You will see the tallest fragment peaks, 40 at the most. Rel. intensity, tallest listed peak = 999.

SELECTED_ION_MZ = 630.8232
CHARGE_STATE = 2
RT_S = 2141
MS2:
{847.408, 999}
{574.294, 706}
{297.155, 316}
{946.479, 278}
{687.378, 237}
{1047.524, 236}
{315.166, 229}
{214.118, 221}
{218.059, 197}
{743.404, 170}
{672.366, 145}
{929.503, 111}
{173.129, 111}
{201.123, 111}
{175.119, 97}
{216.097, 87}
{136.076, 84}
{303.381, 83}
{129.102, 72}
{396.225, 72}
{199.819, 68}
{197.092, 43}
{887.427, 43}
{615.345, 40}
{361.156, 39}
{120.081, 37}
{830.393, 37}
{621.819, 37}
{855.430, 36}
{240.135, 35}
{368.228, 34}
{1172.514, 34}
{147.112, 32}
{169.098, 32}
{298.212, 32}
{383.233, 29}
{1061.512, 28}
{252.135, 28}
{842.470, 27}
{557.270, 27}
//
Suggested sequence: VNTVC[+57.0215]LPASGSR
Match confidence: 99%
Formula: C51H89N17O18S | Share of listed intensity explained: 74% | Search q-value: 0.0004
Assignments:
169.10 → PA internal
173.13 → TV-CO internal
175.12 → y1
197.09 → b2-NH3
201.12 → TV internal
214.12 → b2
216.10 → NT internal
297.16 → b3-H2O
315.17 → b3
361.16 → TVC[+57.0215] internal
396.23 → b4-H2O
557.27 → y6-NH3
574.29 → y6
621.82 → precursor-H2O++
687.38 → y7
847.41 → y8
855.43 → b8
946.48 → y9
1047.52 → y10

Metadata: Peptides were produced with trypsin as the protease. Fragmentation method: HCD.